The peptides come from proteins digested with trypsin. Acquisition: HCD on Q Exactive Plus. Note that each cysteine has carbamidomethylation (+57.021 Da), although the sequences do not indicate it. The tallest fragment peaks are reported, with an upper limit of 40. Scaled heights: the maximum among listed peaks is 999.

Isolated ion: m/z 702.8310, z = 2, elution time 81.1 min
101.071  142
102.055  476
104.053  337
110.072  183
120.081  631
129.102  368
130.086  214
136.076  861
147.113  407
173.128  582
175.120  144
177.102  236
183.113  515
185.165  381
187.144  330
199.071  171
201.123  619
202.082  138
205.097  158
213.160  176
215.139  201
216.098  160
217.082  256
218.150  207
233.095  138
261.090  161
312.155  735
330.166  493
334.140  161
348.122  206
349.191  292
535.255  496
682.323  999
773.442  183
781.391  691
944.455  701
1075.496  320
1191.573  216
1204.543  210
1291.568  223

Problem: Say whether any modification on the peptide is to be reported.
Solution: Negative.

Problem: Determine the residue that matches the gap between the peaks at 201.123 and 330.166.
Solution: The gap amounts to 129.043; the matching residue is glutamate (E) at residue mass 129.043.

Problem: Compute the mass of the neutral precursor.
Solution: M = (m/z − 1.00728) × 2 = 1403.647 Da.

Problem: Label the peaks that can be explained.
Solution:
  102.055 imm. E
  104.053 imm. M
  120.081 imm. F
  129.102 y1-H2O
  130.086 y1-NH3
  136.076 imm. Y
  147.113 y1
  173.128 a2
  177.102 int. FG-CO
  183.113 b2-H2O
  199.071 int. SE-H2O
  201.123 b2
  205.097 int. FG
  217.082 int. SE
  218.150 y2
  233.095 int. EM-CO
  261.090 int. EM
  312.155 b3-H2O
  330.166 b3
  334.140 int. FGE
  348.122 int. SEM
  349.191 y3
  535.255 y5
  682.323 y6
  781.391 y7
  944.455 y8
  1075.496 y9
  1204.543 y10
  1291.568 y11

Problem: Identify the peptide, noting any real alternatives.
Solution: LSEMYVFGEMAK
Estimated confidence: 0.99

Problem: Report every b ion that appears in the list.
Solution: b2 and b3.

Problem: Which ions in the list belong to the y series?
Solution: y1, y2, y3, y5, y6, y7, y8, y9, y10 and y11.

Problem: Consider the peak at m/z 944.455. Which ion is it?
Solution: The signal at m/z 944.455 is annotated y8: the last 8 residues (YVFGEMAK), charge 1+.

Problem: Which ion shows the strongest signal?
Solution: m/z 682.323 is labelled y6, which refers to the last 6 residues (FGEMAK), charge 1+.